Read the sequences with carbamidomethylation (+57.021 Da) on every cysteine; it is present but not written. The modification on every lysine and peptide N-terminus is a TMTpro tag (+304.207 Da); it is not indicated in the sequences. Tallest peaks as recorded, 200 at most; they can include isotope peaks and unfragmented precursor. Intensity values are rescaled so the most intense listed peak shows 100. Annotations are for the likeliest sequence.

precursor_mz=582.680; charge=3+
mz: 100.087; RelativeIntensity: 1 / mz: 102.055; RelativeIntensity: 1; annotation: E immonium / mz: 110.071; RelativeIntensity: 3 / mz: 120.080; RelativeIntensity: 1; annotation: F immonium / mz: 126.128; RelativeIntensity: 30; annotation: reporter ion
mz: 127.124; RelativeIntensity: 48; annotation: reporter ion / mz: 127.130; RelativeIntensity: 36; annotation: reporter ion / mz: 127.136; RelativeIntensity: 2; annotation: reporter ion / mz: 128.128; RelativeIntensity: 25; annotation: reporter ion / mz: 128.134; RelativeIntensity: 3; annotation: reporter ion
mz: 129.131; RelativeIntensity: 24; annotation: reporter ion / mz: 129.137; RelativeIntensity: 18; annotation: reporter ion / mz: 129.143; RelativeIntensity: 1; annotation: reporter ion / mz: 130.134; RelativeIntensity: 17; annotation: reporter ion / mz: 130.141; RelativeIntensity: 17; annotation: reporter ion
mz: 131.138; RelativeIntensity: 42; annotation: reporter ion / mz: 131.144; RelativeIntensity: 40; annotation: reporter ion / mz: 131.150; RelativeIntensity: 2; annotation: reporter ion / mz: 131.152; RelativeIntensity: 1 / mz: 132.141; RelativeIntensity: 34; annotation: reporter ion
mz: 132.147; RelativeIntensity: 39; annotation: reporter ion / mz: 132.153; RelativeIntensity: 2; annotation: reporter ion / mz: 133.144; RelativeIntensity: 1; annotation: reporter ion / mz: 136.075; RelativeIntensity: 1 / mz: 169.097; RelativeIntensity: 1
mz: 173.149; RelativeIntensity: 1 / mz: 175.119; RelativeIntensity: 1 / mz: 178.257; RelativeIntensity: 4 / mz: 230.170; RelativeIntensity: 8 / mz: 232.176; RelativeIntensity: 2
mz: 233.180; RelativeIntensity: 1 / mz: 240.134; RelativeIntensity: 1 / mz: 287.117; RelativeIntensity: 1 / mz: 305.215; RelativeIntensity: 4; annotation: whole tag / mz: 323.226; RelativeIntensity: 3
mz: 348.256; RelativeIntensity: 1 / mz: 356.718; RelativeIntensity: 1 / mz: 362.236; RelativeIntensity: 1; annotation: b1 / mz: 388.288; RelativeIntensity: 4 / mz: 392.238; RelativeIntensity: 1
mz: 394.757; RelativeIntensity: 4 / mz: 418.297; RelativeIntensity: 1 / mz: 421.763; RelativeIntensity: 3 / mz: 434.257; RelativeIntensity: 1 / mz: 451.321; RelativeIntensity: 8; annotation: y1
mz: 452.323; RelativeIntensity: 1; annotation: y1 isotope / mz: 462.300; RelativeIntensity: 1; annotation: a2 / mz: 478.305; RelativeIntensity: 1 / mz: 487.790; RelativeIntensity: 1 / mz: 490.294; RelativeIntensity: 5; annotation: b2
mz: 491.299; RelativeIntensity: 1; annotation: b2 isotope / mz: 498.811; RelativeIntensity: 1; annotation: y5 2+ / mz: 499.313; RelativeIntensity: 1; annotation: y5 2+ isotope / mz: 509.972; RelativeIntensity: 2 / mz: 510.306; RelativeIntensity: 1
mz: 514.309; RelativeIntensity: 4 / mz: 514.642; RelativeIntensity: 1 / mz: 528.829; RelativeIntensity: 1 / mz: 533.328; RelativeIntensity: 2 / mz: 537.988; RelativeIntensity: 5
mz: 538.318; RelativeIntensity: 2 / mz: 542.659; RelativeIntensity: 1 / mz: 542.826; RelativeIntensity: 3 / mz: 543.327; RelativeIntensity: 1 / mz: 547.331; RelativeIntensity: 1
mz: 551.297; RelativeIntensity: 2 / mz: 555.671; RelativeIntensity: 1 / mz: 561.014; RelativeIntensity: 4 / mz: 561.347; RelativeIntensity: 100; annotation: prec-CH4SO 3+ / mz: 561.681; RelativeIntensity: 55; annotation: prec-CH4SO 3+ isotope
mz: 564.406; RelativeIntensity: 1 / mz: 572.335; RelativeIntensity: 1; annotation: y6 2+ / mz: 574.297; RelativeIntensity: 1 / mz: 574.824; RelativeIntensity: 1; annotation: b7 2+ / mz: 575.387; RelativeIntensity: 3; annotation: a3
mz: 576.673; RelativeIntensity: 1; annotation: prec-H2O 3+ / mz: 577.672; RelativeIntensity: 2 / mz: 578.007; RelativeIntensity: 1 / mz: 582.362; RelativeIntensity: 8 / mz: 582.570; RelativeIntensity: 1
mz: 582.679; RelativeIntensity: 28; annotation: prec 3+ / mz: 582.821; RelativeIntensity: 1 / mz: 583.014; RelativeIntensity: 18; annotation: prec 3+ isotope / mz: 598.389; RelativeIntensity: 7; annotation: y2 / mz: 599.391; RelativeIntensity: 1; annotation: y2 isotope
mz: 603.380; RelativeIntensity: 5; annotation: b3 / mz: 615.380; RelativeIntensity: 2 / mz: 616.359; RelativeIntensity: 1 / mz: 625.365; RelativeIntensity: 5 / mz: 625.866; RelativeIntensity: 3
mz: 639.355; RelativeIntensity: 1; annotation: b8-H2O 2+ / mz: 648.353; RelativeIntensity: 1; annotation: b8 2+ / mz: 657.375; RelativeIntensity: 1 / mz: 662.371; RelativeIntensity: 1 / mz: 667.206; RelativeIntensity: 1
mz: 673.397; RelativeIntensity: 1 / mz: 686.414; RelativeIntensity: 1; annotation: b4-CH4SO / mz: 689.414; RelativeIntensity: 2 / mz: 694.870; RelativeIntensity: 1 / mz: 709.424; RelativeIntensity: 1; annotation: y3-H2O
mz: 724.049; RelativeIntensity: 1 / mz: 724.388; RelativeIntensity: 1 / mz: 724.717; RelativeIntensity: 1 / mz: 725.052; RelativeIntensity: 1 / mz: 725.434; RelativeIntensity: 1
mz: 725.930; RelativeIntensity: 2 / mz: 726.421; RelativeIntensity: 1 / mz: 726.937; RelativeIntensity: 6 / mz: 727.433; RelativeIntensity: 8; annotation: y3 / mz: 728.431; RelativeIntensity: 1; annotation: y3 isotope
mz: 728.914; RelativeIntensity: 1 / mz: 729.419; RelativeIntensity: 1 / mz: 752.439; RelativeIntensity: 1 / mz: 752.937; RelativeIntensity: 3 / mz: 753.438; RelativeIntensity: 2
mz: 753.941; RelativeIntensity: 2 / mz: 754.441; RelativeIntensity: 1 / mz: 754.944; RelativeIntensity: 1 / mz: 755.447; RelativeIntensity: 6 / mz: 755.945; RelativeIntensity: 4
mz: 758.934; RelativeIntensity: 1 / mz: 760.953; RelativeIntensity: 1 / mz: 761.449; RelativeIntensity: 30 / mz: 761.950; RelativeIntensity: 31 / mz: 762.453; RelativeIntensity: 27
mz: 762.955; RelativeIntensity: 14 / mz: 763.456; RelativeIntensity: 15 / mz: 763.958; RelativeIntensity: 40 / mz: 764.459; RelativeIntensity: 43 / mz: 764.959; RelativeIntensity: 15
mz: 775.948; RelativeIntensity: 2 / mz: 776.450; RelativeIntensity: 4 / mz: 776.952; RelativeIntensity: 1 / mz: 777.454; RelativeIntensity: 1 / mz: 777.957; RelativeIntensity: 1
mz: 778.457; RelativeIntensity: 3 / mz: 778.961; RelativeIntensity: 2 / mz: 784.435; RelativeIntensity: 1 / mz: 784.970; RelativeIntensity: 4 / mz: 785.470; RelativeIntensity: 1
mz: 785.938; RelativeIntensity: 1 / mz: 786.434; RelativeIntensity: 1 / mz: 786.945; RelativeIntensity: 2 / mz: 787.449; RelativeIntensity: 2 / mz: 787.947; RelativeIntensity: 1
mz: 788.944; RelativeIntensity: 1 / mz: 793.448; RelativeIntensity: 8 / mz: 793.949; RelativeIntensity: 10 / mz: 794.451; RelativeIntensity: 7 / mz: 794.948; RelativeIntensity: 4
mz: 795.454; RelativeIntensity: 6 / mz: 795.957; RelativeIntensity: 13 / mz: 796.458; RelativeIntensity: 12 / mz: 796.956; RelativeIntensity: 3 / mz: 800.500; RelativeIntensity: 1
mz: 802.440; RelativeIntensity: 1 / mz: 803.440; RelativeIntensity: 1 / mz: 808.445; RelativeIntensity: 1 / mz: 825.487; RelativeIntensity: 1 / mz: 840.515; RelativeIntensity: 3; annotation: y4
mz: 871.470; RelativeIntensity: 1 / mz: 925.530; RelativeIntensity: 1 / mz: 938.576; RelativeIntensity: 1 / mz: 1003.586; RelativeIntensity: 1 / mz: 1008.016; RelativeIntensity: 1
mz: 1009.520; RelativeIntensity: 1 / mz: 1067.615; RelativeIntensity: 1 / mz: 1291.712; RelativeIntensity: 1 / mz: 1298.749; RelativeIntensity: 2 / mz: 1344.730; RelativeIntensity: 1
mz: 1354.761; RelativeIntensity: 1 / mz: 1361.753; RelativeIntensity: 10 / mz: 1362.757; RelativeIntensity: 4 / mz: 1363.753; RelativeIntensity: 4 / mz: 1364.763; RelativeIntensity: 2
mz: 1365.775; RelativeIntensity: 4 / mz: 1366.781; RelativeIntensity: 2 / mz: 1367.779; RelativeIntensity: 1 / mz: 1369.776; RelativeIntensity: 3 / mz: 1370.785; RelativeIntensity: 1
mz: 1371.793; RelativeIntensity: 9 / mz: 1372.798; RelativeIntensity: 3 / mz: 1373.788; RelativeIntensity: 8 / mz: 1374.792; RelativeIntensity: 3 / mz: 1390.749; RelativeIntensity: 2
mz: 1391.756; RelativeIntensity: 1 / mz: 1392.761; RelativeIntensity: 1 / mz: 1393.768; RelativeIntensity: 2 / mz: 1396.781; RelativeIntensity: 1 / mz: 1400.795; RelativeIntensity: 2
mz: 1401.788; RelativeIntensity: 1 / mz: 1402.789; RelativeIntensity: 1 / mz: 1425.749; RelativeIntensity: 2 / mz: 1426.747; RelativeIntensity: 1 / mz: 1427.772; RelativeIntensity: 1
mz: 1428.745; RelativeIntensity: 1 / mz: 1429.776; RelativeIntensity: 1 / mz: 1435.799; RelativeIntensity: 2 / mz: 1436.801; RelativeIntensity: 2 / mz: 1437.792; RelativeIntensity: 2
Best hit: GQLM(ox)RIEFK
How sure: strong, 90%
Calculated mass: 1745.0155 Da
Share of listed intensity explained: 54%
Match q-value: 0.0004
Protein: Myosin-6 (Myh6, Q02566)
Residues: 796-804
Observed mass: 1745.018 Da
Order not fixed by the main ion series: none

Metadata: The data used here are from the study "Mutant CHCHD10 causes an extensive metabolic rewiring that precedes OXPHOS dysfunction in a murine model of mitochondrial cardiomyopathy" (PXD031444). The specimen is from Mus musculus. Protease used: trypsin. Note that the data were acquired on Orbitrap Fusion Lumos with HCD fragmentation.